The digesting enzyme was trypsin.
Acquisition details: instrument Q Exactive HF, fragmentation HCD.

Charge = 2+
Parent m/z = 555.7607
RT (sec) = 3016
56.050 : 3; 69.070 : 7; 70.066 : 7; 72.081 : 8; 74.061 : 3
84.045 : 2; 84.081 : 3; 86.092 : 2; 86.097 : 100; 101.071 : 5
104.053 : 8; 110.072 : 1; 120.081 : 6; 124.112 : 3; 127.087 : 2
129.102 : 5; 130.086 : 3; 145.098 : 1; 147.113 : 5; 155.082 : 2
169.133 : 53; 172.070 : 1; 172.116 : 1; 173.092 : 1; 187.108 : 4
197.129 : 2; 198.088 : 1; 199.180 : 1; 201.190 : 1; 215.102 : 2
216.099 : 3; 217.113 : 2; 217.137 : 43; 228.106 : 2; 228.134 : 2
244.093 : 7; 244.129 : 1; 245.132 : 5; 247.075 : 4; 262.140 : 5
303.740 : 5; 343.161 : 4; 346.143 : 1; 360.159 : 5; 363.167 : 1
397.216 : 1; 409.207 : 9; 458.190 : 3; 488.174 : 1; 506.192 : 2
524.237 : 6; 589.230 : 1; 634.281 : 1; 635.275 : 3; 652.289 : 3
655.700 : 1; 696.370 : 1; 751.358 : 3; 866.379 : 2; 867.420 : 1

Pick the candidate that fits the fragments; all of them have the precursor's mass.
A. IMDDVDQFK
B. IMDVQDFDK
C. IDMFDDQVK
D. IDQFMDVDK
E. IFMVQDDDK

Select B (IMDVQDFDK).

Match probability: 99%
Fragment annotation: 86.10 (immonium L/I); 217.14 (a2); 409.21 (y3); 104.05 (immonium M); 72.08 (immonium V); 244.09 (int(QD)); 120.08 (immonium F); 524.24 (y4); 147.11 (y1); 245.13 (b2); 262.14 (y2); 360.16 (b3); 101.07 (immonium Q); 129.10 (y1-H2O); 247.08 (int(MD)); 187.11 (int(DV-CO)); 343.16 (int(DVQ)); 751.36 (y6); 458.19 (int(DVQD)); 84.08 (immonium K-NH3); 652.29 (y5); 130.09 (y1-NH3); 635.28 (y5-NH3); 216.10 (int(QD-CO)); 215.10 (int(DV)); 84.05 (immonium Q-NH3); 866.38 (y7); 228.13 (int(VQ)); 346.14 (int(MDV)); 634.28 (y5-H2O); 244.13 (y2-H2O)